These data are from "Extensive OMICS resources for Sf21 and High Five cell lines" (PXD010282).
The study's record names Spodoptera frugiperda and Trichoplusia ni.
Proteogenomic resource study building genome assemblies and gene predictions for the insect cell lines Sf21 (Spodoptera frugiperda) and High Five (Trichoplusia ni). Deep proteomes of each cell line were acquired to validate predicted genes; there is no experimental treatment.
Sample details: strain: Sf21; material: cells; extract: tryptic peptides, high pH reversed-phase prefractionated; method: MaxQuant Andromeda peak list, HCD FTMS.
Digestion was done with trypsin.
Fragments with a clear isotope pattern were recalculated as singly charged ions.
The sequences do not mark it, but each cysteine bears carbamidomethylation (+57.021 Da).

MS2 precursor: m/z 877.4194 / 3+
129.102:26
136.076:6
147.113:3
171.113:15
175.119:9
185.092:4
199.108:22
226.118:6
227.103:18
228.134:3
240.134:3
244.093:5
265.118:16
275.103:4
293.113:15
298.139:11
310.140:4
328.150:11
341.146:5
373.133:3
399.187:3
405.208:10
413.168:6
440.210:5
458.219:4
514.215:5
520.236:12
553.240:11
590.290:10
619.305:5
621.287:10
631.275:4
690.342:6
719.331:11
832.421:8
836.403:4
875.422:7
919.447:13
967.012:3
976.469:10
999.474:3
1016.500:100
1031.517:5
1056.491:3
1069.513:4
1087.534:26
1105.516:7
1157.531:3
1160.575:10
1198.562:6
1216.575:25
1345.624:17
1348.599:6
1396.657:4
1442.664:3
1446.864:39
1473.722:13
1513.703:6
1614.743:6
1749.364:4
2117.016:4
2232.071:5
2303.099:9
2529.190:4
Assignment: TPEADADKETVKEEAPSIEANTER, probability 99%
Modified residues: none
Elemental formula: C108H176N30O46
Share of listed intensity explained: 60%
Bond coverage: 17 of 23
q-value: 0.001
Precursor neutral mass: 2629.236 Da
Ion assignments: 175.12 -> y1, 405.21 -> y3, 590.29 -> y5, 719.33 -> y6, 832.42 -> y7, 919.45 -> y8, 1016.50 -> y9, 1087.53 -> y10, 1216.58 -> y11, 1345.62 -> y12, 1473.72 -> y13, 2117.02 -> y19, 2232.07 -> y20, 2303.10 -> y21, 2529.19 -> y23, 199.11 -> b2, 328.15 -> b3, 399.19 -> b4, 514.22 -> b5, 1157.53 -> b11, 1614.74 -> b15, 1056.49 -> b20^2, 999.47 -> y9-NH3, 1198.56 -> y11-H2O, 310.14 -> b3-H2O, 1396.66 -> b13-H2O, 171.11 -> a2, 185.09 -> PS internal, 227.10 -> PE internal, 298.14 -> PEA internal, 373.13 -> ADAD internal, 413.17 -> PEAD internal